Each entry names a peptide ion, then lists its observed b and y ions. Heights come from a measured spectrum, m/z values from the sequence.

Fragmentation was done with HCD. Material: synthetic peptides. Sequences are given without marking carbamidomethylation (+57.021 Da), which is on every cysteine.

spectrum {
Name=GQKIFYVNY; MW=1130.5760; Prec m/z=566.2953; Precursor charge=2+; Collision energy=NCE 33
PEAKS
1. 950.509 / 9 [b8]
2. 946.503 / 11 [y7]
3. 836.466 / 45 [b7]
4. 737.398 / 91 [b6]
5. 574.335 / 44 [b5]
6. 558.256 / 6 [y4]
7. 427.266 / 55 [b4]
8. 314.182 / 19 [b3]
9. 296.124 / 74 [y2]
10. 186.087 / 31 [b2]
11. 182.081 / 100 [y1]
}

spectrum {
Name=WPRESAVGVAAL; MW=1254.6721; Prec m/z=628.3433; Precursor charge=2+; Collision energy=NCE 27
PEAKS
1. 1124.585 / 15 [b11]
2. 1069.600 / 5 [y11]
3. 1053.548 / 55 [b10]
4. 982.510 / 75 [b9]
5. 972.547 / 2 [y10]
6. 883.442 / 60 [b8]
7. 826.421 / 30 [b7]
8. 727.352 / 9 [b6]
9. 656.315 / 2 [b5]
10. 562.796 / 36 [b11^2]
11. 529.334 / 2 [y6]
12. 527.277 / 100 [b10^2]
13. 491.759 / 81 [b9^2]
14. 442.225 / 29 [b8^2]
15. 440.240 / 2 [b3]
16. 430.266 / 5 [y5]
17. 413.714 / 3 [b7^2]
18. 373.245 / 2 [y4]
19. 274.176 / 21 [y3]
20. 203.139 / 40 [y2]
21. 132.102 / 21 [y1]
}

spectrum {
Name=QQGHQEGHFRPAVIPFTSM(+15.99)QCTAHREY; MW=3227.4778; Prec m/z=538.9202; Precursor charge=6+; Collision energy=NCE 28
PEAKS
1. 1064.458 / 14 [y8]
2. 936.399 / 24 [y7]
3. 822.351 / 24 [y13^2]
4. 793.403 / 74 [b14^2]
5. 776.374 / 38 [y19^3]
6. 776.369 / 38 [y6]
7. 773.824 / 18 [y12^2]
8. 736.861 / 100 [b13^2]
9. 727.351 / 11 [y18^3]
10. 700.290 / 71 [y11^2]
11. 675.321 / 44 [y5]
12. 675.317 / 44 [y17^3]
13. 649.766 / 87 [y10^2]
14. 606.250 / 50 [y9^2]
15. 604.284 / 65 [y4]
16. 603.282 / 17 [b10^2]
17. 561.622 / 9 [b15^3]
18. 532.733 / 19 [y8^2]
19. 529.271 / 56 [b14^3]
20. 516.219 / 8 [y12^3]
21. 491.576 / 43 [b13^3]
22. 467.225 / 33 [y3]
23. 458.553 / 16 [b12^3]
24. 451.205 / 8 [b4]
25. 433.513 / 11 [y10^3]
26. 302.646 / 8 [y4^2]
27. 182.081 / 11 [y1]
}

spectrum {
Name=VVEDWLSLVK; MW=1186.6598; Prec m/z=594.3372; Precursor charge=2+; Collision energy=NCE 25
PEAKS
1. 1088.599 / 12 [y9]
2. 1041.562 / 1 [b9]
3. 989.530 / 100 [y8]
4. 942.493 / 2 [b8]
5. 860.488 / 19 [y7]
6. 829.409 / 1 [b7]
7. 745.461 / 7 [y6]
8. 742.377 / 1 [b6]
9. 629.293 / 2 [b5]
10. 559.381 / 6 [y5]
11. 544.803 / 6 [y9^2]
12. 495.269 / 3 [y8^2]
13. 446.297 / 8 [y4]
14. 443.214 / 2 [b4]
15. 359.265 / 3 [y3]
16. 328.187 / 5 [b3]
17. 246.181 / 6 [y2]
18. 199.144 / 45 [b2]
19. 147.113 / 5 [y1]
}

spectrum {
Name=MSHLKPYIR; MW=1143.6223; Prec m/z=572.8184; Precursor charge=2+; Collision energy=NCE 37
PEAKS
1. 1013.589 / 8 [y8]
2. 970.518 / 2 [b8]
3. 926.557 / 13 [y7]
4. 857.434 / 1 [b7]
5. 789.498 / 90 [y6]
6. 676.414 / 97 [y5]
7. 548.319 / 100 [y4]
8. 507.298 / 12 [y8^2]
9. 469.223 / 10 [b4]
10. 463.782 / 35 [y7^2]
11. 451.266 / 4 [y3]
12. 356.139 / 61 [b3]
13. 288.203 / 4 [y2]
14. 175.119 / 37 [y1]
}

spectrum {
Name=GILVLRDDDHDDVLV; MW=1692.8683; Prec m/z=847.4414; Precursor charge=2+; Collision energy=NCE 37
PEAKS
1. 997.531 / 29 [b9]
2. 882.504 / 15 [b8]
3. 767.477 / 5 [b7]
4. 682.826 / 100 [b12^2]
5. 625.312 / 24 [b11^2]
6. 567.799 / 9 [b10^2]
7. 383.265 / 4 [b4]
8. 284.197 / 24 [b3]
9. 171.113 / 14 [b2]
}

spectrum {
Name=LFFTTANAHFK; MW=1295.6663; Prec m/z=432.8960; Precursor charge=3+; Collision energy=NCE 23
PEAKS
1. 1036.521 / 1 [y9]
2. 889.453 / 31 [y8]
3. 788.405 / 58 [y7]
4. 687.357 / 25 [y6]
5. 616.320 / 19 [y5]
6. 610.324 / 1 [b5]
7. 592.298 / 33 [y10^2]
8. 518.764 / 100 [y9^2]
9. 509.276 / 1 [b4]
10. 502.277 / 7 [y4]
11. 445.230 / 35 [y8^2]
12. 431.240 / 6 [y3]
13. 408.228 / 2 [b3]
14. 394.706 / 20 [y7^2]
15. 344.182 / 3 [y6^2]
16. 308.664 / 2 [y5^2]
17. 294.181 / 10 [y2]
18. 261.160 / 37 [b2]
19. 251.642 / 1 [y4^2]
20. 216.124 / 1 [y3^2]
21. 147.113 / 4 [y1]
}

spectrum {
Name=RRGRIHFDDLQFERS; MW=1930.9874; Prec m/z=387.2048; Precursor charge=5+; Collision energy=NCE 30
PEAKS
1. 666.321 / 2 [y5]
2. 577.302 / 7 [b9^2]
3. 538.262 / 22 [y4]
4. 519.789 / 5 [b8^2]
5. 422.899 / 4 [b10^3]
6. 391.194 / 10 [y3]
7. 390.206 / 1 [y6^2]
8. 388.741 / 4 [b6^2]
9. 385.204 / 100 [b9^3]
10. 346.862 / 25 [b8^3]
11. 320.212 / 1 [b5^2]
12. 308.519 / 1 [b7^3]
13. 269.635 / 1 [y4^2]
14. 263.670 / 1 [b4^2]
15. 262.151 / 5 [y2]
16. 259.497 / 3 [b6^3]
17. 157.108 / 1 [b2^2]
18. 106.050 / 6 [y1]
}

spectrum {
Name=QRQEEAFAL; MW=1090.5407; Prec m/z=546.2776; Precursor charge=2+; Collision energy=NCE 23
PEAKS
1. 960.453 / 34 [b8]
2. 889.416 / 72 [b7]
3. 742.348 / 42 [b6]
4. 671.311 / 11 [b5]
5. 480.730 / 60 [b8^2]
6. 445.212 / 47 [b7^2]
7. 371.678 / 12 [b6^2]
8. 350.207 / 7 [y3]
9. 203.139 / 38 [y2]
10. 132.102 / 100 [y1]
}

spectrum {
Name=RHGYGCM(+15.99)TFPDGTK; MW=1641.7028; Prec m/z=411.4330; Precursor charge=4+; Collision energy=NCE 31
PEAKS
1. 878.340 / 3 [b7]
2. 765.378 / 1 [y7]
3. 731.304 / 13 [b6]
4. 664.330 / 6 [y6]
5. 571.274 / 15 [b5]
6. 517.262 / 100 [y5]
7. 514.252 / 9 [b4]
8. 490.197 / 3 [b8^2]
9. 439.673 / 18 [b7^2]
10. 420.209 / 18 [y4]
11. 366.156 / 49 [b6^2]
12. 351.189 / 8 [b3]
13. 327.134 / 3 [b8^3]
14. 305.182 / 35 [y3]
15. 294.167 / 11 [b2]
16. 293.451 / 2 [b7^3]
17. 286.140 / 7 [b5^2]
18. 259.134 / 12 [y5^2]
19. 257.630 / 3 [b4^2]
20. 248.160 / 4 [y2]
21. 176.098 / 1 [b3^2]
22. 147.587 / 8 [b2^2]
23. 147.113 / 12 [y1]
}

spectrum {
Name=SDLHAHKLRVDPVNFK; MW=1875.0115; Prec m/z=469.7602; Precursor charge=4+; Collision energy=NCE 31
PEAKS
1. 791.926 / 5 [b14^2]
2. 734.905 / 4 [b13^2]
3. 712.412 / 28 [y12^2]
4. 685.370 / 10 [b12^2]
5. 676.893 / 14 [y11^2]
6. 636.844 / 14 [b11^2]
7. 608.364 / 17 [y10^2]
8. 604.345 / 100 [y5]
9. 597.000 / 48 [y15^3]
10. 579.331 / 3 [b10^2]
11. 558.658 / 61 [y14^3]
12. 544.317 / 16 [y9^2]
13. 529.796 / 4 [b9^2]
14. 528.286 / 7 [b14^3]
15. 520.963 / 63 [y13^3]
16. 487.775 / 3 [y8^2]
17. 457.249 / 9 [b12^3]
18. 453.209 / 4 [b4]
19. 451.598 / 5 [y11^3]
20. 424.898 / 62 [b11^3]
21. 408.224 / 18 [y3]
22. 395.204 / 7 [b7^2]
23. 331.156 / 4 [b6^2]
24. 302.676 / 8 [y5^2]
25. 294.181 / 18 [y2]
26. 203.066 / 19 [b2]
27. 147.113 / 58 [y1]
}

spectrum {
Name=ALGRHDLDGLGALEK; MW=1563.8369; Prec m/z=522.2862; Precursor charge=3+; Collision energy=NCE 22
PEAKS
1. 1030.542 / 3 [y10]
2. 935.469 / 3 [b9]
3. 915.515 / 9 [y9]
4. 878.448 / 1 [b8]
5. 802.430 / 42 [y8]
6. 763.421 / 2 [b7]
7. 747.407 / 7 [y14^2]
8. 709.873 / 22 [b14^2]
9. 690.865 / 100 [y13^2]
10. 687.404 / 41 [y7]
11. 650.337 / 11 [b6]
12. 645.352 / 11 [b13^2]
13. 630.382 / 6 [y6]
14. 588.810 / 20 [b12^2]
15. 584.304 / 2 [y11^2]
16. 553.291 / 11 [b11^2]
17. 535.310 / 8 [b5]
18. 524.780 / 38 [b10^2]
19. 517.298 / 54 [y5]
20. 515.774 / 4 [y10^2]
21. 468.238 / 29 [b9^2]
22. 460.277 / 3 [y4]
23. 458.261 / 3 [y9^2]
24. 439.728 / 78 [b8^2]
25. 398.251 / 1 [b4]
26. 389.239 / 3 [y3]
27. 382.214 / 66 [b7^2]
28. 344.205 / 1 [y7^2]
29. 325.672 / 43 [b6^2]
30. 276.155 / 5 [y2]
31. 268.159 / 6 [b5^2]
32. 242.150 / 2 [b3]
33. 185.128 / 15 [b2]
34. 147.113 / 11 [y1]
}